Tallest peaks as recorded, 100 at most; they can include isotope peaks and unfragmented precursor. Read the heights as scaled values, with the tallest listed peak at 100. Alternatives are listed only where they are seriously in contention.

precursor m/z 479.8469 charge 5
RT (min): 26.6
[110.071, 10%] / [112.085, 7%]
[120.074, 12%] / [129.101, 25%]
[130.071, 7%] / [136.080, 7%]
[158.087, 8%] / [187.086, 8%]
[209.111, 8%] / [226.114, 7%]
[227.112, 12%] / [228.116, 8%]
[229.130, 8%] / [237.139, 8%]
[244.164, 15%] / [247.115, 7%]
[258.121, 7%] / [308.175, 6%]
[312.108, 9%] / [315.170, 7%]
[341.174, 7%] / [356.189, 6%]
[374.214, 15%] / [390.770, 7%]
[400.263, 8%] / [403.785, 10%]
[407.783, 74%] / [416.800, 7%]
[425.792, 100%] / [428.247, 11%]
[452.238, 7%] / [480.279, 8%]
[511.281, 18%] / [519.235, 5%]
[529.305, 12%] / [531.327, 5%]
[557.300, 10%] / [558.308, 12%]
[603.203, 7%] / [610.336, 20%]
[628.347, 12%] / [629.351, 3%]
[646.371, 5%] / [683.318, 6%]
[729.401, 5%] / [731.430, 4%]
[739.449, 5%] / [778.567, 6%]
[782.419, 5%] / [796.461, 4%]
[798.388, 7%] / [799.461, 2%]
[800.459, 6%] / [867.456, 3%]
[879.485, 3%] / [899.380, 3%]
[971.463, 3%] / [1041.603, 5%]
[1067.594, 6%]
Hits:
* SRLAEAQAPM[Oxidation]GEATVEKVHAAGR	0.90
Modified residues: oxidation on M10
Theoretical neutral mass: 2394.2074 Da
Precursor mass error: -3.9 ppm
Intensity explained: 20%
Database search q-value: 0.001
Taxon: Corynebacterium glutamicum
Observed mass: 2394.198 Da
Residues the ladder does not order: S1-E5, Q7-A13, T14-K17, A20-R23
Peak annotations:
| m/z | ion |
|---|---|
| 110.071 | immonium H |
| 112.085 | immonium R-NH3 |
| 227.112 | b2-NH3 |
| 374.214 | y4 |
| 511.281 | y5 |
| 529.305 | a5 |
| 557.300 | b5 |
| 610.336 | y6 |
| 628.347 | b6 |
| 629.351 | b6 isotope |
| 1067.594 | y10 |

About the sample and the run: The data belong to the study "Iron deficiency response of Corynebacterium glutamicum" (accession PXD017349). Species: Corynebacterium glutamicum ATCC 13032. Sample conditions: strain: ATCC 13032; genotype: wild type; material: cells; medium: glucose minimal medium; time: late exponential phase; treatment: regular iron; dose: 36 µM iron. The proteins underwent trypsin digestion. These spectra were measured on TripleTOF 6600.